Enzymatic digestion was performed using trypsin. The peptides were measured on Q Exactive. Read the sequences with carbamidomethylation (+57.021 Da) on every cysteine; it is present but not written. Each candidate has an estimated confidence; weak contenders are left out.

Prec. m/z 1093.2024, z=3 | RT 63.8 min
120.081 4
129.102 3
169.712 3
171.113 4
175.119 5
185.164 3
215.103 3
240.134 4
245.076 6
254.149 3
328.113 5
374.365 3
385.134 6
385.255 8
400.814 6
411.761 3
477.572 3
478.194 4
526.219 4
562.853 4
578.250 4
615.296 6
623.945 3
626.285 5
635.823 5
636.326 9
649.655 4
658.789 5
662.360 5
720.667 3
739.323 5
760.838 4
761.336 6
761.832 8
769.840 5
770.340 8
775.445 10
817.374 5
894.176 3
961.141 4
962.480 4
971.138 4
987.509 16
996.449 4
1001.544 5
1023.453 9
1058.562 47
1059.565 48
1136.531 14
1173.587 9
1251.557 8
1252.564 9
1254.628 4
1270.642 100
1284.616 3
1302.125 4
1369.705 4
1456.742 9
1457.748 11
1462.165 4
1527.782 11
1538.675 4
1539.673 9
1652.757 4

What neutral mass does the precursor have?
Neutral mass: 3276.585 Da; formula: (m/z − 1.00728) × 3.

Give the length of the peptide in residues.
29 amino acid residues.

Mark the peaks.
- 120.081: F immonium
- 171.113: internal GL
- 175.119: y1
- 245.076: internal DE
- 385.255: y3
- 578.250: b4
- 626.285: b10(2+)
- 635.823: y11(2+)
- 662.360: y5
- 760.838: b13-18(2+)
- 761.336: b13-18(2+) 13C
- 761.832: b13-18(2+) 13C2
- 769.840: b13(2+)
- 770.340: b13(2+) 13C
- 775.445: y6
- 817.374: b14-18(2+)
- 1001.544: y8
- 1023.453: b8
- 1058.562: y9
- 1059.565: y9 13C
- 1136.531: b9
- 1173.587: y10
- 1251.557: b10
- 1252.564: b10 13C
- 1270.642: y11
- 1369.705: y12
- 1456.742: y13
- 1457.748: y13 13C
- 1527.782: y14
- 1538.675: b13

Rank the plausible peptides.
  FRNCATCIIDETGLVASVPDGPELYNPIR (99%)

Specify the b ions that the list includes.
b4, b8, b9, b10 and b13.

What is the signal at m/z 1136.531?
The signal at m/z 1136.531 corresponds to b9, namely the first 9 residues (FRNCATCII), charge 1+.

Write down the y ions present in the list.
y1, y3, y5, y6, y8, y9, y10, y11, y12, y13 and y14.

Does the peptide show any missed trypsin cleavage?
Uncut after R2; total 1.